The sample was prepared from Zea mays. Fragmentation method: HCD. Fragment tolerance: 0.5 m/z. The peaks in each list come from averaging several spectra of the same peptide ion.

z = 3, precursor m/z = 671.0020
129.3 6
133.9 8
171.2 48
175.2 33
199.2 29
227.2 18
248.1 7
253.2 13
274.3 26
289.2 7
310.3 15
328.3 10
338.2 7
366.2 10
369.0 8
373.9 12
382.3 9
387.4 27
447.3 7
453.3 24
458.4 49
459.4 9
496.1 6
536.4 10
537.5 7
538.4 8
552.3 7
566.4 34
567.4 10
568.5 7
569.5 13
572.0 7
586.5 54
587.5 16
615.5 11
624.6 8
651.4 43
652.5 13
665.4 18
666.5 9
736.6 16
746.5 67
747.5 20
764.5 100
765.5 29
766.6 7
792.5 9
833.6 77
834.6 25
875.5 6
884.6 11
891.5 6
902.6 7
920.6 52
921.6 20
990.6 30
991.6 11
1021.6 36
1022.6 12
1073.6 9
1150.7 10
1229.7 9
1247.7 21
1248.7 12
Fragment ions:
175.2,y1 +R
274.3,y2 +V
387.4,y3 +I
458.4,y4 +A
586.5,y5 +Q
746.5,y6 +C(cam)
833.6,y7 +S
920.6,y8 +S
1021.6,y9 +T
1150.7,y10 +E
1247.7,y11 +P
199.2,b2 +VV
536.4,b5 +AEH
651.4,b6 +D
764.5,b7 +L
990.6,b9 +PE
496.1,b9^2
569.5,y5-NH3
902.6,y8-H2O
1229.7,y11-H2O
615.5,y11-H2O^2
1073.6,b10-H2O
171.2,a2
373.9,y6^2 or b7-H2O^2
624.6,y11^2 or b12-H2O^2
665.4,p-H2O^3
459.4,y4 iso1
587.5,y5 iso1
652.5,b6 iso1
747.5,y6 iso1
765.5,b7 iso1
834.6,y7 iso1
921.6,y8 iso1
991.6,b9 iso1
1022.6,y9 iso1
1248.7,y11 iso1
Rank 1: VVAEHDLPETSSC(cam)QAIVR
Certainty: very high, 99%
Lower-ranked matches: none
PTMs: carbamidomethylation on C13; Formula: C84H139N25O30S; Calculated monoisotopic mass: 2009.9840 Da; Share of listed intensity explained: 77%; Cleavages seen: 14 of 17; Order not shown by the fragments: A3-H5